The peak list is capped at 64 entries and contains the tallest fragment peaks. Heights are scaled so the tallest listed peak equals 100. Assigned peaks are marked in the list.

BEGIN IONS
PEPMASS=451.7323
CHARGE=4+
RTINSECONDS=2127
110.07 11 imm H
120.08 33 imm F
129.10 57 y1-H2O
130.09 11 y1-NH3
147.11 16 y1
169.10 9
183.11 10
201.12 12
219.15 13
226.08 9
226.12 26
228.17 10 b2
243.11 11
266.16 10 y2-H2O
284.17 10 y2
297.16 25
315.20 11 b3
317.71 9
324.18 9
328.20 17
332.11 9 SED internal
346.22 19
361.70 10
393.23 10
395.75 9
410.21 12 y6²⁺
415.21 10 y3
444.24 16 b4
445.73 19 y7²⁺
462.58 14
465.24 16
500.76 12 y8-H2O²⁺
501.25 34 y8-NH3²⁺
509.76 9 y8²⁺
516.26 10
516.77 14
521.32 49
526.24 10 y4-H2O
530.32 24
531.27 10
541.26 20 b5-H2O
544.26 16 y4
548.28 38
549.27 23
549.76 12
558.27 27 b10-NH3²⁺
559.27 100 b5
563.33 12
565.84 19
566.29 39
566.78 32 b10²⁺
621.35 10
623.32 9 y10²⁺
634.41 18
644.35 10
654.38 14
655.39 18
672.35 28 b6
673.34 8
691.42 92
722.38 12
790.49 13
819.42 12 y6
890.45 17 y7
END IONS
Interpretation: KVSEDLNQAFKEMHK
How sure: almost certain, 99%
Modifications: none | Elemental formula: C78H126N22O25S | Error: +0.9 ppm | Bond coverage: 13 of 14 | Neutral mass: 1802.900 Da | Stretches of unproven order: K1-V2

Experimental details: The sample was prepared from Homo sapiens. Ion dissociation was performed by HCD.